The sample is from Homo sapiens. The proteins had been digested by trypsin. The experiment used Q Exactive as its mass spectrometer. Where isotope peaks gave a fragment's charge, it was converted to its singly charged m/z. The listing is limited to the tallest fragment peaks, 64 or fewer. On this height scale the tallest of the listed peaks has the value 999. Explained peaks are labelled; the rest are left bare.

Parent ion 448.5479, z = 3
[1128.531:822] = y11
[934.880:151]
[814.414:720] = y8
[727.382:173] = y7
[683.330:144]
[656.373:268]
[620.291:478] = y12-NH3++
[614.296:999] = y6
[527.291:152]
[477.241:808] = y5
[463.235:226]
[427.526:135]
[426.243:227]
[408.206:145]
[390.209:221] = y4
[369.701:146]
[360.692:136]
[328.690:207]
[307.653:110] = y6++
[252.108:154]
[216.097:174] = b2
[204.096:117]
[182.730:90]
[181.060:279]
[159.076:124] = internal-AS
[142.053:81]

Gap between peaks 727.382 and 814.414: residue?
The difference is 87.032, which corresponds to serine (S), residue mass 87.032.

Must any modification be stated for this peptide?
No, none.

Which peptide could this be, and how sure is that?
1. SQDAQSLHSGASR (very high, 99%)

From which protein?
Serine/threonine-protein kinase/endoribonuclease IRE2 (ERN2, Q76MJ5), residues 476 to 488.